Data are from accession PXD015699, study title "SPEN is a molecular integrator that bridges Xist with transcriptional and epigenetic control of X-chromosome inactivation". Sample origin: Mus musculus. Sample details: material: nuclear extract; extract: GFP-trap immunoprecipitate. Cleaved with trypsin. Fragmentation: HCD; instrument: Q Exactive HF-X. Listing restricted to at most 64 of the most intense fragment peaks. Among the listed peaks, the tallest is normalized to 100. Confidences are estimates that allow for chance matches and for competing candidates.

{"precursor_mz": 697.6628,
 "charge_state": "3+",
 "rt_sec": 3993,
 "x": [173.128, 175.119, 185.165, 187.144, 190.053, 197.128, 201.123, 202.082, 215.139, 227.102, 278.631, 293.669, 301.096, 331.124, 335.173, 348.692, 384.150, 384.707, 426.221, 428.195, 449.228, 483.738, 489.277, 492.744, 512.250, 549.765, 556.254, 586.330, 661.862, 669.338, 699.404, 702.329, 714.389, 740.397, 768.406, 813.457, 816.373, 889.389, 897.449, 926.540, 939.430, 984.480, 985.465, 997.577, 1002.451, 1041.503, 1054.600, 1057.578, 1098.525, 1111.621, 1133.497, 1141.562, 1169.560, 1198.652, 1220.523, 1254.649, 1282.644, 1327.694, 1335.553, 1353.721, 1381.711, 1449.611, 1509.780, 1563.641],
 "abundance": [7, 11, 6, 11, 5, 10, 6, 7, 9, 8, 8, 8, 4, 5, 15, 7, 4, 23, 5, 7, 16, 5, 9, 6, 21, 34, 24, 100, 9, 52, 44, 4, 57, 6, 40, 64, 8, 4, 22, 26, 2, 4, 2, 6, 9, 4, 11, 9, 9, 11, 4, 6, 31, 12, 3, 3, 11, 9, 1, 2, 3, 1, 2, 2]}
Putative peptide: ITVTLDNNSMWNEFHNR
Estimated probability: 0.90
Close rivals: nothing close
PTMs: none
Elemental formula: C90H135N27O29S
Error: +1.2 ppm
Explained intensity: 9%
Bond coverage: 10 of 16
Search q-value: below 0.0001
From protein: MAX gene-associated protein (Mga, A2AWL7)
Protein positions: 75-91
Organism: Mus musculus
Measured neutral mass: 2089.967 Da
Order taken from the database: I1-T2, T4-L5, D6-N8, E13-F14, H15-N16
What each peak is: 187.144 -> a2; 175.119 -> y1; 197.128 -> b2-H2O; 1002.451 -> y7; 215.139 -> b2; 816.373 -> y6; 426.221 -> y3; 889.389 -> y14++; 702.329 -> y5; 1133.497 -> y8; 1220.523 -> y9; 1563.641 -> y12